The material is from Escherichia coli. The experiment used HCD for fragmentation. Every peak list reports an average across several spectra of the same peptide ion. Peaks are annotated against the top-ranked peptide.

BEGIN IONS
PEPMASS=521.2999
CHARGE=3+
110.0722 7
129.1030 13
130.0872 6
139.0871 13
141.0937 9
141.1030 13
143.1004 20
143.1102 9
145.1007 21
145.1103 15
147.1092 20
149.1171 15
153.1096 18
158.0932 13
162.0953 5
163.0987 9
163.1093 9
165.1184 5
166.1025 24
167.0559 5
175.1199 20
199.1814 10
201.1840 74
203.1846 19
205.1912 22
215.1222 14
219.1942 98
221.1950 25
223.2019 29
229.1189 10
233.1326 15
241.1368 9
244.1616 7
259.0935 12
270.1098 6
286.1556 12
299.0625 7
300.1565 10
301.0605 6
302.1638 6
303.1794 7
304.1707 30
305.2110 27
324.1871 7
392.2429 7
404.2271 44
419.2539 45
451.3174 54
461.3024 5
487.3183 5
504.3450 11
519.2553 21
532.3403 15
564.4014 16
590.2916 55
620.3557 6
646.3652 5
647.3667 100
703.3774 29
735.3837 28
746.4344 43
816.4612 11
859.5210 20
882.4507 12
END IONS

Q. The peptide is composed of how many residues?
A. It has 12 residues.

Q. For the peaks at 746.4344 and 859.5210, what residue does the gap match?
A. Here the gap is 113.0866, a match for leucine or isoleucine (L/I) with its residue mass of 113.0841.

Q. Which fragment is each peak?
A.
  175.1199 y1 +R
  303.1794 y3 +AG
  404.2271 y4 +T
  519.2553 y5 +D
  590.2916 y6 +A
  703.3774 y7 +I
  816.4612 y8 +L
  419.2539 b1 +[iTRAQ8plex]-N
  532.3403 b2 +I
  647.3667 b3 +D
  746.4344 b4 +V
  859.5210 b5 +L
  158.0932 y1-NH3
  286.1556 y3-NH3
  504.3450 a2
  300.1565 internal IAD
  305.2110 tag ion

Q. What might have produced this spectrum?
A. [iTRAQ8plex]-NIDVLIADTAGR
Match probability: 0.99

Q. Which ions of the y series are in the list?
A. y1, y3, y4, y5, y6, y7 and y8.

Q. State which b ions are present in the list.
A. b1, b2, b3, b4 and b5.

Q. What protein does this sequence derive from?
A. Signal recognition particle receptor FtsY (ftsY, P10121), residues 375 to 386.

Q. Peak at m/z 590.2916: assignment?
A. At m/z 590.2916 the ion is y6, which denotes the last 6 residues (ADTAGR), charge 1+.